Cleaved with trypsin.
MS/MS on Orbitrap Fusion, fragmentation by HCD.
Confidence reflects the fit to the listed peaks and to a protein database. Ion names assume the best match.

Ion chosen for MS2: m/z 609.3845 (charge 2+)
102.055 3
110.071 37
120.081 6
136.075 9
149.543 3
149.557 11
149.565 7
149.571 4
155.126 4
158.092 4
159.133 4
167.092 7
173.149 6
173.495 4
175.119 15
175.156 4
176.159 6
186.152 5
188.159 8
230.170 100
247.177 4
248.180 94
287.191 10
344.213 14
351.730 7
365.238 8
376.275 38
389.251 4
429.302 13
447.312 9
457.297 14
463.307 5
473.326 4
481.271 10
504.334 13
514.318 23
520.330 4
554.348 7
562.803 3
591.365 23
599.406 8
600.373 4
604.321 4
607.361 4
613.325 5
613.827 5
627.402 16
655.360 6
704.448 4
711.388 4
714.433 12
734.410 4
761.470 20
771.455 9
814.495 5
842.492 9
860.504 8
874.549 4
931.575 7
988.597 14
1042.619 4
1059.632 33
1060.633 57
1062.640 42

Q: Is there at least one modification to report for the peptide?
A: The answer is yes: a TMT 6/10/11-plex tag on the N-terminus and a TMT 6/10/11-plex tag on K9.

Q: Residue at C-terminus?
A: The residue is lysine (K).

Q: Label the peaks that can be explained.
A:
230.170,whole tag
287.191,b1+
344.213,b2+
376.275,y1+
429.302,a3+
447.312,y2+
457.297,b3+
504.334,y3+
514.318,b4+
591.365,y4+
599.406,a5+
600.373,prec-H2O++
627.402,b5+
704.448,y5+
714.433,b6+
761.470,y6+
771.455,b7+
814.495,a8+
842.492,b8+
874.549,y7+
931.575,y8+

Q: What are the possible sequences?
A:
* (+229.16)-GGLGLSGAK(+229.16) - 99%